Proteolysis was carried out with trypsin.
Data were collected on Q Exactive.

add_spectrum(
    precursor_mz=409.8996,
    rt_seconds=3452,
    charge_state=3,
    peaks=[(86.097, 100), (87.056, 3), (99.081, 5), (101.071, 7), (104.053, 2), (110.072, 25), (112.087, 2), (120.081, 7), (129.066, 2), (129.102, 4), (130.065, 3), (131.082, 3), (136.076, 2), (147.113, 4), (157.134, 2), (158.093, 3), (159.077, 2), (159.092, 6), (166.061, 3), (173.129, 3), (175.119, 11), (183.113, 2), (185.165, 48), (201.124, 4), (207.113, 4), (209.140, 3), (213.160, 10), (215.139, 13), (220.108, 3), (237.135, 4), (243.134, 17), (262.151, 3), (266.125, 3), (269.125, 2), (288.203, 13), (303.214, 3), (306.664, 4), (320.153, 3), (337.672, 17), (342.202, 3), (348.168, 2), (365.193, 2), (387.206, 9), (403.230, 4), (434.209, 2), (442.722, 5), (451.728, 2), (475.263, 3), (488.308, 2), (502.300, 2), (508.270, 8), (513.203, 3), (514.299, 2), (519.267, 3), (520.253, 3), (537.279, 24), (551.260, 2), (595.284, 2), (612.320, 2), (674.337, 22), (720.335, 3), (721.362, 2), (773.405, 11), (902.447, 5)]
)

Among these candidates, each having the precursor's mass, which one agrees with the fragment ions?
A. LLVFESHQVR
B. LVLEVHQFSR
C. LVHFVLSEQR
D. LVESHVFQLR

Best fit: B
b and y ions with a match: 3 for A, 11 for B, 3 for C and 5 for D.

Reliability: near certain
Fragment ions:
86.097 → immonium L/I
101.071 → immonium Q
110.072 → immonium H
112.087 → immonium R-NH3
120.081 → immonium F
158.093 → y1-NH3
175.119 → y1
185.165 → a2
209.140 → int VH-CO
213.160 → b2
215.139 → int LE-CO
237.135 → int VH
243.134 → int LE
262.151 → y2
266.125 → int HQ
337.672 → y5++
342.202 → int VLE
365.193 → int VHQ
387.206 → y6++
442.722 → y7-H2O++
451.728 → y7++
475.263 → b8-NH3++
508.270 → y8++
519.267 → y4-H2O
520.253 → y4-NH3
537.279 → y4
674.337 → y5
773.405 → y6
902.447 → y7